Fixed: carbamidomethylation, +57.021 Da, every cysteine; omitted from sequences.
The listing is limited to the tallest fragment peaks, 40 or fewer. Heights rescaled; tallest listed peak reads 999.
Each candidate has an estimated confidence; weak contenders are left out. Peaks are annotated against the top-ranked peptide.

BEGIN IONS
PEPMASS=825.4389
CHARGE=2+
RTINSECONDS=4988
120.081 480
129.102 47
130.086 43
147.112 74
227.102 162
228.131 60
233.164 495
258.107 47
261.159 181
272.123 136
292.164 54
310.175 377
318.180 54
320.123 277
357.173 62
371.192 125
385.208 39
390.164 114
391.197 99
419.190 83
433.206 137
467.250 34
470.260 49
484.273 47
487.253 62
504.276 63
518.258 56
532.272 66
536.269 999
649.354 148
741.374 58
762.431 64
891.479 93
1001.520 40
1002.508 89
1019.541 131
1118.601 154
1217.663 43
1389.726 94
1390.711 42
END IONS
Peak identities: y_1 +K (147.112); y_2 +Y (310.175); y_4 +PE (536.269); y_5 +L (649.354); y_6 +L (762.431); y_7 +E (891.479); y_8 +Q (1019.541); y_9 +V (1118.601); y_10 +V (1217.663); y_12 +GD (1389.726); b_2 +LF (261.159); b_3 +G (318.180); b_4 +D (433.206); b_5 +V (532.272); b_9 (1001.520); y_1-18 (129.102); y_1-17 (130.086); y_2-18 (292.164); y_4-18 (518.258); y_8-17 (1002.508); a_2 (233.164); a_5 (504.276); internal PE (227.102); internal VQ (228.131); internal QE (258.107); internal GDV (272.123); internal FGD (320.123); internal VQE (357.173); internal QEL (371.192); internal PEY (390.164); internal FGDV (419.190); internal VQEL (470.260); internal QELL (484.273); imm F (120.081)
Peptide matches: {"LFGDVVQELLPEYK": "99%"}
Modified residues: none
Molecular formula: C78H120N16O23
Monoisotopic mass: 1648.8712 Da
Precursor mass error: -4.8 ppm
Backbone bonds with an ion: 11 of 13
Protein's organism: Mus musculus
Residues whose order the peaks leave open: L1-F2, P11-E12

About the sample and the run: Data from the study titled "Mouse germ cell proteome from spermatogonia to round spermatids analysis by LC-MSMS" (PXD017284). The sample originates from Mus musculus. Sample details: material: male germ cells; fraction: fraction 3. Proteolytic enzyme: trypsin. Mass spectrometer: Q Exactive HF. Fragmentation method: HCD.